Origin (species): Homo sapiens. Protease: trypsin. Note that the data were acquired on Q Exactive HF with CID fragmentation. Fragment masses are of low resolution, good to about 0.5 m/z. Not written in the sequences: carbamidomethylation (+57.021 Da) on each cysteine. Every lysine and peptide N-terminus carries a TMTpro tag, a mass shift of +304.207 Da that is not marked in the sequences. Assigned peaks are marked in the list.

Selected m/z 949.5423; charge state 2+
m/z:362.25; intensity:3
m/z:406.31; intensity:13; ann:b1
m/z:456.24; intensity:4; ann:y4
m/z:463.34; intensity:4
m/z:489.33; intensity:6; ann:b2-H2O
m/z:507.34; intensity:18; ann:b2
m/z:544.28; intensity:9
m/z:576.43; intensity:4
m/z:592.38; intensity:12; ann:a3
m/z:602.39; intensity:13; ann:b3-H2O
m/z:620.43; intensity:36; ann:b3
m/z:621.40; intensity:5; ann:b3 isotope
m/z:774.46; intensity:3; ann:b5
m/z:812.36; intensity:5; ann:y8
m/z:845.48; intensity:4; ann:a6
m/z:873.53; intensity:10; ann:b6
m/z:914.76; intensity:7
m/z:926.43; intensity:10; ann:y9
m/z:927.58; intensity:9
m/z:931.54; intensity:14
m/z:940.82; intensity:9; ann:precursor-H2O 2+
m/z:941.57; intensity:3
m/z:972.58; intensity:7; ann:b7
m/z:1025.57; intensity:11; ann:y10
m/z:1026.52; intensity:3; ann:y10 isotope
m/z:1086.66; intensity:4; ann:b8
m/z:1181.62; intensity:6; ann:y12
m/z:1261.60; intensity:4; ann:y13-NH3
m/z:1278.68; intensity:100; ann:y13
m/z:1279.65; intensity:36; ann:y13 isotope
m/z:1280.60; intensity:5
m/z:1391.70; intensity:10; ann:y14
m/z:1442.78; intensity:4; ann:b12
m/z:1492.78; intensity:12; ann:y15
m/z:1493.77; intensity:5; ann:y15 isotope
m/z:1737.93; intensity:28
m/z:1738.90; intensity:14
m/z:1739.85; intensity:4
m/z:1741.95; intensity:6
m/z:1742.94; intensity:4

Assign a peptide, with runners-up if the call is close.
* TTLPGVVNGANNPAIR: confident

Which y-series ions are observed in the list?
y4, y8, y9, y10, y12, y13, y14 and y15.

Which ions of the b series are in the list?
b1, b2, b3, b5, b6, b7, b8 and b12.

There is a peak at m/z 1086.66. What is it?
Ion b8 is the peak at m/z 1086.66: the first 8 residues (TTLPGVVN), charge 1+.